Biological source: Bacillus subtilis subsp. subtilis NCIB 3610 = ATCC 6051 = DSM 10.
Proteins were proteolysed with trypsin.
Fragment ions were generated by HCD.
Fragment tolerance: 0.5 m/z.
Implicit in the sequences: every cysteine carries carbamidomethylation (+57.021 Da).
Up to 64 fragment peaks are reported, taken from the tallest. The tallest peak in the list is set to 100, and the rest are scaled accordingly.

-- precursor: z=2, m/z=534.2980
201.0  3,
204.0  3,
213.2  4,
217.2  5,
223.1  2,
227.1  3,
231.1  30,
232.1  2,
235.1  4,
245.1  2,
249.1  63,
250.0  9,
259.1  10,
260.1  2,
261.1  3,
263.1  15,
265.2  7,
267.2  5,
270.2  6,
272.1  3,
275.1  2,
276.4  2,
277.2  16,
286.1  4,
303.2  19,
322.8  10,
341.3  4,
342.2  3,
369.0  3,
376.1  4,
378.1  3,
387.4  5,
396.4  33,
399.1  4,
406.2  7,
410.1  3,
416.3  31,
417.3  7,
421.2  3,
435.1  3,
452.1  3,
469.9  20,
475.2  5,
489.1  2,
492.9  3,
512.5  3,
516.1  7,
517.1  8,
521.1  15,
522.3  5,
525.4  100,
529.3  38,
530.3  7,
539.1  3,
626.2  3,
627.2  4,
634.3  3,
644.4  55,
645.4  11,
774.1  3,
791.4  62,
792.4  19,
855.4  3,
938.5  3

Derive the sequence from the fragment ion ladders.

The uncharged mass of the precursor at m/z 534.2980 (2+) is 1066.581 Da.

y ladder from the C-terminus, baseline water + proton = 19.018:
y2 303.2: +284.2 = a gap that fits F + H, or H + M(+15.99), or K/Q + R (order open)
y3 416.3: +113.1 = L/I
y4 529.3: +113.0 = L/I
y5 644.4: +115.1 = D
y6 791.4: +147.0 = F
y7 938.5: +147.1 = F
MH+ - last y ion: 129.1 = E

b series (read from the N-terminus; start 1.007, a proton):
b2 277.2: +276.2 = a gap that fits E + F, or E + M(+15.99), or L/I + Y (order open)
b4 539.1: +261.9 = a gap that fits D + F, or D + M(+15.99), or M + M, or V + Y (order open)

Sequence with mass gaps: EFFDLL<284.2>. Leu and Ile weigh the same, so both are written L.

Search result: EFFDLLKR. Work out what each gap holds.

284.2: KR, 284.196 by calculation
The whole peptide comes to 1066.581 Da, against 1066.581 measured.

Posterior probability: 99%
Peak annotations: 303.2 (y2), 416.3 (y3), 529.3 (y4), 644.4 (y5), 322.8 (y5^2), 791.4 (y6), 938.5 (y7), 469.9 (y7^2), 277.2 (b2), 539.1 (b4), 259.1 (b2-18), 406.2 (b3-18), 521.1 (b4-18), 634.3 (b5-18), 249.1 (a2), 396.4 (y6^2 or a3), 525.4 (parent-18^2), 417.3 (y3 M+1), 522.3 (b4-18 M+1), 530.3 (y4 M+1), 645.4 (y5 M+1), 792.4 (y6 M+1)